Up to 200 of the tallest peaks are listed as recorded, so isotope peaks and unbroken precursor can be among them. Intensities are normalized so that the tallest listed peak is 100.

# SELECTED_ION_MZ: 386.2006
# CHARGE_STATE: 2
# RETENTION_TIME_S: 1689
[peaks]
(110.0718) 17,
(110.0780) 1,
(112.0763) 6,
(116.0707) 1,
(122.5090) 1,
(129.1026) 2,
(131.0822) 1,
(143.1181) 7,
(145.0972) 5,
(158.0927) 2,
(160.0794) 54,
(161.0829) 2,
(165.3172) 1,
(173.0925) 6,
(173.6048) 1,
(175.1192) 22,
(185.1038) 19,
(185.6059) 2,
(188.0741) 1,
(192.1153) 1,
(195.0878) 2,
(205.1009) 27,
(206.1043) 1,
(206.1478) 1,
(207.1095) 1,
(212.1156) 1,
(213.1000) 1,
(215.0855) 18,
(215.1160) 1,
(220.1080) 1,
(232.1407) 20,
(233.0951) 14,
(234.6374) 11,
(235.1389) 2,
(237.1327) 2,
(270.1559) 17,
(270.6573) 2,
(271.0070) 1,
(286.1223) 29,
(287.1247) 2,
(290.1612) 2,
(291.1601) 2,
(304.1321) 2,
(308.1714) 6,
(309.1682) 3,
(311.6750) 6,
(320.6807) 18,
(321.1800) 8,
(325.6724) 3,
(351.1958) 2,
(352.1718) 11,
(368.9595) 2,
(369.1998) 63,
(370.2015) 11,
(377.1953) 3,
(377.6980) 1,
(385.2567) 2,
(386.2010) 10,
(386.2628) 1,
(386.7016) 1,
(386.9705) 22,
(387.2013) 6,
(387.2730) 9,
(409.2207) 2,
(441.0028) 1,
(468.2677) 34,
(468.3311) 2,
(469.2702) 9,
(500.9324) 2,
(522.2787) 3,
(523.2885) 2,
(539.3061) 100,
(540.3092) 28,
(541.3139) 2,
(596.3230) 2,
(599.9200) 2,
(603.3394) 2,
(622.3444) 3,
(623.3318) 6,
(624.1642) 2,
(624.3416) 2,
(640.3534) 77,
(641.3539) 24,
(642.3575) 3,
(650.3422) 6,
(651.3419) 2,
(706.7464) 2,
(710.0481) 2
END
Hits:
  MTAVHGR | near certain, 99%
Chemical formula: C31H54N12O9S
Error: +1.2 ppm
Matched intensity: 77%
Source protein: Serine/threonine-protein phosphatase 6 regulatory ankyrin repeat subunit B (ANKRD44, Q8N8A2)
Taxon: Homo sapiens
Observed mass: 770.387 Da
Order not shown by the fragments: none
Fragment ions:
- 175.12: y1 +R
- 232.14: y2 +G
- 369.20: y3 +H
- 468.27: y4 +V
- 234.64: y4(2+)
- 539.31: y5 +A
- 270.16: y5(2+)
- 640.35: y6 +T
- 320.68: y6(2+)
- 233.10: b2 +MT
- 304.13: b3 +A
- 158.09: y1-NH3
- 215.12: y2-NH3
- 352.17: y3-NH3
- 522.28: y5-NH3
- 622.34: y6-H2O
- 623.33: y6-NH3
- 311.68: y6-H2O(2+)
- 215.09: b2-H2O
- 286.12: b3-H2O
- 205.10: a2
- 377.20: precursor-H2O(2+)
- 386.20: precursor(2+)
- 145.10: int TA-CO
- 173.09: int TA
- 195.09: int HG
- 237.13: int VH
- 308.17: int AVH
- 409.22: int TAVH
- 110.07: H immonium
- 206.10: a2+i
- 235.14: y4(2+)+i
- 270.66: y5(2+)+i
- 287.12: b3-H2O+i
- 321.18: y6(2+)+i
- 370.20: y3+i
- 377.70: precursor-H2O(2+)+i
- 386.70: precursor(2+)+i
- 469.27: y4+i
- 540.31: y5+i
- 541.31: y5+2i
- 641.35: y6+i
- 642.36: y6+2i

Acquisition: Species: Homo sapiens. Which fragmentation method? HCD.